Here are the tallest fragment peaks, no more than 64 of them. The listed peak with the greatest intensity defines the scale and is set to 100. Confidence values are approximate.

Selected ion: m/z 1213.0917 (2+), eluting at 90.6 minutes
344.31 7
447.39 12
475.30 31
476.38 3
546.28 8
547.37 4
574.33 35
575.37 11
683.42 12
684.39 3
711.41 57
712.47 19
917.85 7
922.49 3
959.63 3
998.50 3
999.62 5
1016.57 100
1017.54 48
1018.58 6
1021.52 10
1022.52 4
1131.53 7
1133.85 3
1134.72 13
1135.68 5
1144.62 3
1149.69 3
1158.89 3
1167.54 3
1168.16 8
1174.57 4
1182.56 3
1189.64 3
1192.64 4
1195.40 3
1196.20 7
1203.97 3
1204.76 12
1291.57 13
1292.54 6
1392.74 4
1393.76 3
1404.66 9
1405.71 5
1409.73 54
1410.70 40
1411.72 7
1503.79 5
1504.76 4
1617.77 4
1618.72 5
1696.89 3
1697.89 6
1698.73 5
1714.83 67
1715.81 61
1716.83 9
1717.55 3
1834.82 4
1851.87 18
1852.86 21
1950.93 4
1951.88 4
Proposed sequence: (tmt)-NMVHPNVIC(cam)DGC(cam)NGPVVGTR (prob. 99%)
Modifications: a TMT 6/10/11-plex tag on the N-terminus, carbamidomethylation on C9 and carbamidomethylation on C12; Molecular formula: C97[13C]4H166N31[15N]O31S3; Theoretical neutral mass: 2424.1663 Da; Explained intensity: 88%; Bonds covered: 11 of 19; Species: Homo sapiens; Observed mass: 2424.169 Da
Ions assigned:
344.31 7 b1
447.39 12 a2
475.30 31 b2
476.38 3 b2 iso1
546.28 8 a3
547.37 4 none
574.33 35 b3
575.37 11 b3 iso1
683.42 12 a4
684.39 3 none
711.41 57 b4
712.47 19 b4 iso1
917.85 7 none
922.49 3 b6
959.63 3 y9
998.50 3 y10-H2O
999.62 5 y10-NH3
1016.57 100 y10
1017.54 48 y10 iso1
1018.58 6 none
1021.52 10 b7
1022.52 4 b7 iso1
1131.53 7 y11
1133.85 3 none
1134.72 13 b8
1135.68 5 b8 iso1
1144.62 3 none
1149.69 3 none
1158.89 3 none
1167.54 3 none
1168.16 8 none
1174.57 4 none
1182.56 3 none
1189.64 3 none
1192.64 4 none
1195.40 3 none
1196.20 7 none
1203.97 3 none
1204.76 12 none
1291.57 13 y12
1292.54 6 y12 iso1
1392.74 4 b10-NH3
1393.76 3 b10-NH3 iso1
1404.66 9 y13
1405.71 5 y13 iso1
1409.73 54 b10
1410.70 40 b10 iso1
1411.72 7 none
1503.79 5 y14
1504.76 4 y14 iso1
1617.77 4 y15
1618.72 5 y15 iso1
1696.89 3 y16-H2O
1697.89 6 y16-NH3
1698.73 5 y16-NH3 iso1
1714.83 67 y16
1715.81 61 y16 iso1
1716.83 9 none
1717.55 3 none
1834.82 4 y17-NH3
1851.87 18 y17
1852.86 21 y17 iso1
1950.93 4 y18
1951.88 4 y18 iso1

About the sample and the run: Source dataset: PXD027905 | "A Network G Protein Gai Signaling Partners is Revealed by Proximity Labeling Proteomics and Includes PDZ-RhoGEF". Biological source: Homo sapiens. The peptides come from proteins digested with trypsin. The instrument was Orbitrap Fusion, and the fragmentation method was CID. Low-resolution MS/MS; allow 0.5 m/z on fragment masses.